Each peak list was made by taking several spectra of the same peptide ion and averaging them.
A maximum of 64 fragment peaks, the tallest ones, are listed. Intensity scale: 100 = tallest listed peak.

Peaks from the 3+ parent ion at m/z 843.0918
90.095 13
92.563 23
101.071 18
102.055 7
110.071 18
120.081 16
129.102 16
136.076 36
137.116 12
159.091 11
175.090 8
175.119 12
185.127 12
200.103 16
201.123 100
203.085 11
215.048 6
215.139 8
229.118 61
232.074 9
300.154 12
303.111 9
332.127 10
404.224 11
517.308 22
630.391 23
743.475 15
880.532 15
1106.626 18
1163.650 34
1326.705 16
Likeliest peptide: DLAQCVEISNQYGPEHLIIQTR
Estimated confidence: firm
PTMs: none; Elemental formula: C109H175N31O36S; Intensity explained: 83%; Protein: Histidinol dehydrogenase (hisD, P06988); Protein's organism: Escherichia coli; Residues whose order the peaks leave open: D1-L2, Q4-Q11, P14-E15, Q20-T21
Fragment ions:
* 101.071 = immonium Q
* 102.055 = immonium E
* 110.071 = immonium H
* 136.076 = immonium Y
* 175.090 = internal CV-28
* 175.119 = y1
* 185.127 = internal LA
* 200.103 = internal AQ
* 201.123 = a2
* 203.085 = internal CV
* 229.118 = b2
* 232.074 = internal QC
* 300.154 = b3
* 303.111 = internal AQC
* 332.127 = internal CVE
* 404.224 = y3
* 517.308 = y4
* 630.391 = y5
* 743.475 = y6
* 880.532 = y7
* 1106.626 = y9
* 1163.650 = y10
* 1326.705 = y11

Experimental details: Organism(s): Escherichia coli. Frag. method: HCD.